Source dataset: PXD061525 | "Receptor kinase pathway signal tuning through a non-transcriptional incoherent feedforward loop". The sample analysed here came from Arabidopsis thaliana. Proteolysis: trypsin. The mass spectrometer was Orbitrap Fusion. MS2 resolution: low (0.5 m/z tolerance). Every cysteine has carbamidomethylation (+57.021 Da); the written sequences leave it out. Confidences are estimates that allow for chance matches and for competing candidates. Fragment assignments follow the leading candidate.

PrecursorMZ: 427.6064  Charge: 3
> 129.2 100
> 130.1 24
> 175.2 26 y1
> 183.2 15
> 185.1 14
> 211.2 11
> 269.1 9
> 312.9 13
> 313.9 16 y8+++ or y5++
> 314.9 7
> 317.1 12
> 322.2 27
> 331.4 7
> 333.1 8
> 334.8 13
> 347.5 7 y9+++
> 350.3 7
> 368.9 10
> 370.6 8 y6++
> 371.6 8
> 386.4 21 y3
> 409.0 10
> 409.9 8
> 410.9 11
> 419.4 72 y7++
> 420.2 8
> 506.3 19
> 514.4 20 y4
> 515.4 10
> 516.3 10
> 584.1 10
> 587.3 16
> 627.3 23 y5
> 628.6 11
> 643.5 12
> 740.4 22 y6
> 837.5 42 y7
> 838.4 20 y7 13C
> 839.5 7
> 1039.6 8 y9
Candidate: IKTTPLLKNPR
Match confidence: 99%
Close rivals: nothing close
Elemental formula: C58H105N17O15
Precursor mass error: -0.2 ppm
Intensity explained: 41%
Cleavages seen: 7 of 10
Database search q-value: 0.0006
Precursor neutral mass: 1279.797 Da
Stretches of unproven order: I1-K2, N9-P10